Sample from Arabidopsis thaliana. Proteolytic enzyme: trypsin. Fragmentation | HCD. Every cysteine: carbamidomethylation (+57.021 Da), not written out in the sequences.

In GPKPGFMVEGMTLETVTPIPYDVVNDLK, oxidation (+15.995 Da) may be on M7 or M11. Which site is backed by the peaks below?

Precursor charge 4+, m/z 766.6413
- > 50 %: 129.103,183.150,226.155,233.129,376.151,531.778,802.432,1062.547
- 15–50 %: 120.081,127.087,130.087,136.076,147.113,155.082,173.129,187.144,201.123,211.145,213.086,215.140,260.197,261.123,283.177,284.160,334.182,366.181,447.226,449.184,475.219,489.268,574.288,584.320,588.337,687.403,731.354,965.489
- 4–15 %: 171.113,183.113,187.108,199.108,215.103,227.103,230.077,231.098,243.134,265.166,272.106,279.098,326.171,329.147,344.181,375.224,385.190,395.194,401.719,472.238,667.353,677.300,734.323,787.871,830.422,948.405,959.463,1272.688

Modification site M7, peptide GPKPGFM(ox)VEGMTLETVTPIPYDVVNDLK. Judged by b7++ at 366.181, b7 at 731.354 and b8 at 830.422, the fit is to M7 and not to M11.

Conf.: 99%
Ions assigned: [(120.081, "imm. F"), (127.087, "a2"), (129.103, "y1-H2O"), (130.087, "y1-NH3"), (136.076, "imm. Y"), (147.113, "y1"), (155.082, "b2"), (171.113, "internal-TP-CO"), (173.129, "internal-TV-CO"), (183.113, "internal-TV-H2O"), (183.150, "internal-PI-CO"), (187.108, "internal-DV-CO"), (187.144, "internal-TL-CO"), (199.108, "internal-TP"), (201.123, "internal-TV"), (211.145, "internal-PI"), (213.086, "internal-ET-H2O"), (215.103, "internal-DV"), (215.140, "internal-TL"), (226.155, "internal-PK"), (230.077, "internal-ND"), (231.098, "internal-ET"), (233.129, "internal-PY-CO"), (243.134, "internal-LE"), (260.197, "y2"), (261.123, "internal-PY"), (265.166, "b3-H2O"), (279.098, "internal-YD"), (283.177, "b3"), (326.171, "internal-TLE-H2O"), (329.147, "internal-VND"), (344.181, "internal-TLE"), (366.181, "b7++"), (375.224, "y3"), (376.151, "internal-M(ox)VE"), (401.719, "y7++"), (449.184, "internal-PGFM(ox)"), (472.238, "y4-NH3"), (475.219, "internal-MTLE"), (489.268, "y4"), (531.778, "y9++"), (574.288, "internal-PYDVV"), (584.320, "b6"), (588.337, "y5"), (667.353, "b7-CH4SO"), (677.300, "internal-PGFM(ox)VE"), (687.403, "y6"), (731.354, "b7"), (787.871, "b15-NH3++"), (802.432, "y7"), (830.422, "b8"), (959.463, "b9"), (965.489, "y8"), (1062.547, "y9"), (1272.688, "y11")]